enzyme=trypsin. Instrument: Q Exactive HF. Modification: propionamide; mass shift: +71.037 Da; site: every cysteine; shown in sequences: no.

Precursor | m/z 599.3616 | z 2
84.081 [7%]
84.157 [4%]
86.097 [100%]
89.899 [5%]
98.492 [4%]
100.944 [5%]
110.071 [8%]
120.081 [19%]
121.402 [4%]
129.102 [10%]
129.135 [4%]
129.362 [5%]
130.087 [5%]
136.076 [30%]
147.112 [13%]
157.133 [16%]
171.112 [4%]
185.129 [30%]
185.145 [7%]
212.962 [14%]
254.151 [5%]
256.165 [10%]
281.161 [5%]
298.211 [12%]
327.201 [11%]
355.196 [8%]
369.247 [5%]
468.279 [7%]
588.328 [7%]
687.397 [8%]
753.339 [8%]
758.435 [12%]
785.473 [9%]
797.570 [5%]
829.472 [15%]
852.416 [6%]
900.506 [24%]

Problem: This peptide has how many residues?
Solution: 12 residues in total.

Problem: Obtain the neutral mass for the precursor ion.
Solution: It is 1196.709 Da, since (m/z − 1.00728) × 2 gives that value.

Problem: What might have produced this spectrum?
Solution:
1. LAIAAAVEQALK (99%)

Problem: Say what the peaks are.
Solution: 84.081 -> imm K-17, 86.097 -> imm L/I, 129.102 -> y1-18, 130.087 -> y1-17, 147.112 -> y1, 157.133 -> a2, 171.112 -> int. AV, 185.129 -> b2, 256.165 -> int. AIA, 298.211 -> b3, 327.201 -> int. AIAA, 369.247 -> b4, 588.328 -> y5, 687.397 -> y6, 758.435 -> y7, 829.472 -> y8, 900.506 -> y9

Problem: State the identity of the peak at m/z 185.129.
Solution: That peak, m/z 185.129, is b2: the first 2 residues (LA), charge 1+.

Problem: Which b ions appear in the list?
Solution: b2, b3 and b4.

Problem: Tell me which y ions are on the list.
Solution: y1, y5, y6, y7, y8 and y9.

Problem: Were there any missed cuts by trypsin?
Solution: It has none.